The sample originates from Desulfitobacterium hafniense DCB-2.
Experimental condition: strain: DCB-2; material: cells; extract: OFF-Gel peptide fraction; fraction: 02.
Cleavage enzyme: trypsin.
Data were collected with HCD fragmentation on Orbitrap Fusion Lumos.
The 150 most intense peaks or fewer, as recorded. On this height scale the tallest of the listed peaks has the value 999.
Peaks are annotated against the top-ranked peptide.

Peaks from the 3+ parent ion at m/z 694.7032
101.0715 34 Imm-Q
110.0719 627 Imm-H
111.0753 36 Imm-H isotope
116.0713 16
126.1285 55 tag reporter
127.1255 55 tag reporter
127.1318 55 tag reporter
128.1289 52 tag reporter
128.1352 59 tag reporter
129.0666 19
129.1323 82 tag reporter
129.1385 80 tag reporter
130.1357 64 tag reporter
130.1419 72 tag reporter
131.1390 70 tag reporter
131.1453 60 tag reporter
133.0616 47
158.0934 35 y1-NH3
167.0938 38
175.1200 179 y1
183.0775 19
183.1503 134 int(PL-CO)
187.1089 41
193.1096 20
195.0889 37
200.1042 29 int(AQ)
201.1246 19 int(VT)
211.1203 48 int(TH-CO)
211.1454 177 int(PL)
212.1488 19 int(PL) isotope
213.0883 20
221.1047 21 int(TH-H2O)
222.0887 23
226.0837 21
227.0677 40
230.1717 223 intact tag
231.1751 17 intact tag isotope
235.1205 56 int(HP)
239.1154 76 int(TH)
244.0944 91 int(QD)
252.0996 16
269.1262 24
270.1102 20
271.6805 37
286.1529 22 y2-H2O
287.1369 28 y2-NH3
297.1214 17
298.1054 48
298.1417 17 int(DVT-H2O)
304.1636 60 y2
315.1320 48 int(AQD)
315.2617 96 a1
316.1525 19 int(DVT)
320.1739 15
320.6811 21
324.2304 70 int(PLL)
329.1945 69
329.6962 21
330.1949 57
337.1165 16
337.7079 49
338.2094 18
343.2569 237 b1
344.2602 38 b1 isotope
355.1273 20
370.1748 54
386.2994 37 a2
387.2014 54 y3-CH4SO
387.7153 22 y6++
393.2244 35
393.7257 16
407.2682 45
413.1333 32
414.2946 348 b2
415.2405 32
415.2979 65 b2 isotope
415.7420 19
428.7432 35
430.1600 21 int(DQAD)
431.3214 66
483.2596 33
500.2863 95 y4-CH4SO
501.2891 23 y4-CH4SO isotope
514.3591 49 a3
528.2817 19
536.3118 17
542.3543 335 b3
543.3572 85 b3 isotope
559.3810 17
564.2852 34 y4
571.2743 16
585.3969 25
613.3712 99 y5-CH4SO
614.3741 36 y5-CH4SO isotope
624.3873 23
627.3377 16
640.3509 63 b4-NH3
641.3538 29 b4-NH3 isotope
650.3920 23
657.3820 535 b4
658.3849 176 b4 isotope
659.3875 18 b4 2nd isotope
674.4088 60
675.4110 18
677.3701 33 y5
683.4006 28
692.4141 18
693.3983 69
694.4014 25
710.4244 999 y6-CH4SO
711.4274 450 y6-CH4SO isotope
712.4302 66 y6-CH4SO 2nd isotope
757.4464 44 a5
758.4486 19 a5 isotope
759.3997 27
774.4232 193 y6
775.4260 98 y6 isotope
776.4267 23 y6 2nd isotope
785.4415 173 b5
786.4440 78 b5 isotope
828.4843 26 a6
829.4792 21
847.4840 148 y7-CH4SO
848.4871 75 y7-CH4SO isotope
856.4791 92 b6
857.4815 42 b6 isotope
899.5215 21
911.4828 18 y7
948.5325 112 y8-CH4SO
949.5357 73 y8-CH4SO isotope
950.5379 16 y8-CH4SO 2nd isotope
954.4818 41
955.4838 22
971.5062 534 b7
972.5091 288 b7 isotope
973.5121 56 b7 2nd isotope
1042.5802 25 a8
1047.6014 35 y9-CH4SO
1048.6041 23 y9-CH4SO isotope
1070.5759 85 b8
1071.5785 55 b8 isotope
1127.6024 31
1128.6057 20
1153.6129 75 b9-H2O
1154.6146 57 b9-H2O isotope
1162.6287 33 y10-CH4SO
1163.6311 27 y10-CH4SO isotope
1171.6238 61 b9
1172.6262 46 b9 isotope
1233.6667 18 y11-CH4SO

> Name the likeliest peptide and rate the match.
(+229.16)-LAQDQADVTHPLLM(+15.99)ER (99%)